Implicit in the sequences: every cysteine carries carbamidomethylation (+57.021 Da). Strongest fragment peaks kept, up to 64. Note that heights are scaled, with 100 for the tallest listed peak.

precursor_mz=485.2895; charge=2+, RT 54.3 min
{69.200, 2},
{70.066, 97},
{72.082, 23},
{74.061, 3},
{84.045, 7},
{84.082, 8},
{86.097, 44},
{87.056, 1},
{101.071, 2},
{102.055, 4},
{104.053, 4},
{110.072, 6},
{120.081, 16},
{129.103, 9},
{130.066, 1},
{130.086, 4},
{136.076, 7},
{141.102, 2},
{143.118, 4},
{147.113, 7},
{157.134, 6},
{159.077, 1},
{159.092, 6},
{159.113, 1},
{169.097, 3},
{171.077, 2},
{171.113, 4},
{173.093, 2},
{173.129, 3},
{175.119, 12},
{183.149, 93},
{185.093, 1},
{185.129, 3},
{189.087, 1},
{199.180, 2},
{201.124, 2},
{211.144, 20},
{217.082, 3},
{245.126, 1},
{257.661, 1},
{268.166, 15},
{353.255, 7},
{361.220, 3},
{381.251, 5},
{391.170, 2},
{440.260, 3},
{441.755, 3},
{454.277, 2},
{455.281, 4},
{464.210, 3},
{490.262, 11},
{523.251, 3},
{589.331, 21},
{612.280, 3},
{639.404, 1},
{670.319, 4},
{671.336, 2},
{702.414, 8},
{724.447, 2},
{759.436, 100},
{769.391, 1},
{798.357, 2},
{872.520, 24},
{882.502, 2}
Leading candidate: PIGLVEVSR
Estimated confidence: 99%
Mods: none
Molecular formula: C43H76N12O13
Monoisotopic mass: 968.5655 Da
Precursor mass error: -1.1 ppm
Explained intensity: 77%
Neutral mass: 968.564 Da
Peak labels: immonium P at 70.066, immonium V at 72.082, immonium E-H2O at 84.045, immonium L/I at 86.097, immonium E at 102.055, int. IG-CO at 143.118, int. IG at 171.113, y1 at 175.119, a2 at 183.149, b2 at 211.144, y2-NH3 at 245.126, b3 at 268.166, a4 at 353.255, y3 at 361.220, b4 at 381.251, y4 at 490.262, y5 at 589.331, y6 at 702.414, y7 at 759.436, y8 at 872.520

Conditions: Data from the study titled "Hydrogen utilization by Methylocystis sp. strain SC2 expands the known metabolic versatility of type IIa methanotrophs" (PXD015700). Sampled organism(s): Methylocystis hydrogenophila. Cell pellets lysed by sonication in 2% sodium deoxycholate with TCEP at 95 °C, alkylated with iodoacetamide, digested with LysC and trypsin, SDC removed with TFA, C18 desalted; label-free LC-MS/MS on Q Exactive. The sample: strain: SC2; material: cells. Cleaved with trypsin. The spectra were recorded on Q Exactive.